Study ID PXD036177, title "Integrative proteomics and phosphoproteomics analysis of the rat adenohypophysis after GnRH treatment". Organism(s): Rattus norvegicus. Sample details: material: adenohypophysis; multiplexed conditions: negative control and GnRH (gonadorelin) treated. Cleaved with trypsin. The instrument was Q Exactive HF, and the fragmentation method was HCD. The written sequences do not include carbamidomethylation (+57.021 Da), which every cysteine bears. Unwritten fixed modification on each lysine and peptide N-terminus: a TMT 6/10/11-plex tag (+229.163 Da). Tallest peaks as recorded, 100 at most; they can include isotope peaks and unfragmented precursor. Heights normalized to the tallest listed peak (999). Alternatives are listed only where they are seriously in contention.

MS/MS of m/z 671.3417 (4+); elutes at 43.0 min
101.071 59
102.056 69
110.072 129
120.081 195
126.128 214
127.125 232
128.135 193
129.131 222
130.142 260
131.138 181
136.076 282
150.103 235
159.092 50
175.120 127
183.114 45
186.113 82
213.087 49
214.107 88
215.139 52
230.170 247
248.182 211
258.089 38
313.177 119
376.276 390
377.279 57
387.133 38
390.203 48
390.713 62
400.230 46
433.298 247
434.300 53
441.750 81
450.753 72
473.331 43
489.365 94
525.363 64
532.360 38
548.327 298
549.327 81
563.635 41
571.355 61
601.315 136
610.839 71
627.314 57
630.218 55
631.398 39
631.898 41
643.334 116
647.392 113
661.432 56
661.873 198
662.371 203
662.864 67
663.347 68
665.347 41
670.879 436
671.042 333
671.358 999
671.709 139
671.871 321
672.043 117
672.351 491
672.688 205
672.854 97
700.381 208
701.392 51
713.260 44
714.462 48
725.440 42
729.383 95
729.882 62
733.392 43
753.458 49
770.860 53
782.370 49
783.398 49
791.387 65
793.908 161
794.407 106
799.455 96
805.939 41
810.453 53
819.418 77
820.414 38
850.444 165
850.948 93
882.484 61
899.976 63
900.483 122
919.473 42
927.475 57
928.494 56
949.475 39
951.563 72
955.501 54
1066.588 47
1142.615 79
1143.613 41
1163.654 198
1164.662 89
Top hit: GGGEAVVTLEPCEGADTYVN[Deamidated]GK, highly likely, 90%
Bond coverage: 10 of 21 | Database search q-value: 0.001 | Protein: Kinesin-like protein KIF1A (Kif1a, F1M4A4) | Protein's organism: Rattus norvegicus
Labelled peaks: 102.06 immonium E, 126.13 reporter ion, 127.13 reporter ion, 128.14 reporter ion, 129.13 reporter ion, 130.14 reporter ion, 131.14 reporter ion, 136.08 immonium Y, 230.17 whole tag, 376.28 y1, 377.28 y1 M+1, 387.13 int(EPC), 433.30 y2, 434.30 y2 M+1, 548.33 y3, 549.33 y3 M+1, 601.32 b5, 630.22 int(PCEGAD), 647.39 y4, 700.38 b6, 770.86 y12++, 799.46 b7, 810.45 y5, 882.48 b8-H2O, 900.48 b8, 1142.62 b10, 1143.61 b10 M+1